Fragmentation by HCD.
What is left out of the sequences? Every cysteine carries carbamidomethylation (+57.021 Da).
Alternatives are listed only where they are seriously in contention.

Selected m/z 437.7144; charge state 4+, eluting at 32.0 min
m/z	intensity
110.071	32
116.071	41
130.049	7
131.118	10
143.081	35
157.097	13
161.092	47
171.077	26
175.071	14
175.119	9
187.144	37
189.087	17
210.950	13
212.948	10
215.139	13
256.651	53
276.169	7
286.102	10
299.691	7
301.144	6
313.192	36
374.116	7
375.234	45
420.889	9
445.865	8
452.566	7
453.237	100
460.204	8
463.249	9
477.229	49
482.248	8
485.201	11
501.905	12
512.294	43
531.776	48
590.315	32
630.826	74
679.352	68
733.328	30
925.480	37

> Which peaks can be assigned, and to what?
[(175.119, "y1"), (276.169, "y2"), (375.234, "y3"), (512.294, "y4"), (256.651, "y4++"), (313.192, "y5++"), (925.480, "y8"), (463.249, "y8++"), (531.776, "y9++"), (630.826, "y11++"), (420.889, "y11+++"), (679.352, "y12++"), (453.237, "y12+++"), (482.248, "y13+++"), (189.087, "b2"), (171.077, "b2-H2O"), (286.102, "b3-H2O"), (161.092, "a2"), (110.071, "immonium H")]

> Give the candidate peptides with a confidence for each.
STDSPPTHGQDIHVTR 0.99

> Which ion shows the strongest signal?
The peak at m/z 453.237 is the ion y12+++, which here means the last 12 residues (PPTHGQDIHVTR), charge 3+.